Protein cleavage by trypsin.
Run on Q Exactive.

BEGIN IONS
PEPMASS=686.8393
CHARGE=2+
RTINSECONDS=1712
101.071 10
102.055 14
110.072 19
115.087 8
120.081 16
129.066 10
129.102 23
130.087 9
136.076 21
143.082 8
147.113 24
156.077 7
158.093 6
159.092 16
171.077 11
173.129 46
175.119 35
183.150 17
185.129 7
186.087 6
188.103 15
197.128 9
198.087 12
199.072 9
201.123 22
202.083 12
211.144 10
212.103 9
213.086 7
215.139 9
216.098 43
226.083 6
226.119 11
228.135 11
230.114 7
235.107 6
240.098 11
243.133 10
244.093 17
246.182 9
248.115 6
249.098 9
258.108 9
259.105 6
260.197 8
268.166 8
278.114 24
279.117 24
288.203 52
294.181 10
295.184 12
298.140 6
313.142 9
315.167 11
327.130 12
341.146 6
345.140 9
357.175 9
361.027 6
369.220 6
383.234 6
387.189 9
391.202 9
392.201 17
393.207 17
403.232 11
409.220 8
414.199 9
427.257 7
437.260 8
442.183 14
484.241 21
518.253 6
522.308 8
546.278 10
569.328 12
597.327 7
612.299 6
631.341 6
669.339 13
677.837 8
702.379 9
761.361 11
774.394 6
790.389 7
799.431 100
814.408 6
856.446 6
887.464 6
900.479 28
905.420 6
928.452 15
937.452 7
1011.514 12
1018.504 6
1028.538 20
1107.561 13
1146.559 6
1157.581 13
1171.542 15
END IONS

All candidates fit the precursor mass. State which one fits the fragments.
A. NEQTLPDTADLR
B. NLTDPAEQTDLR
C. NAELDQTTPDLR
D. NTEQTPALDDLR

D fits best.

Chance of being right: 0.99
Fragment assignments:
ion	m/z
y1+	175.119
y2+	288.203
y3+	403.232
y4+	518.253
y5+	631.341
y6+	702.379
y7+	799.431
y8+	900.479
y9+	1028.538
y10+	1157.581
b2+	216.098
b3+	345.140
y1-NH3+	158.093
y9-NH3+	1011.514
b2-H2O+	198.087
b2-NH3+	199.072
b3-H2O+	327.130
a2+	188.103
p-H2O++	677.837
immonium Q	101.071
immonium E	102.055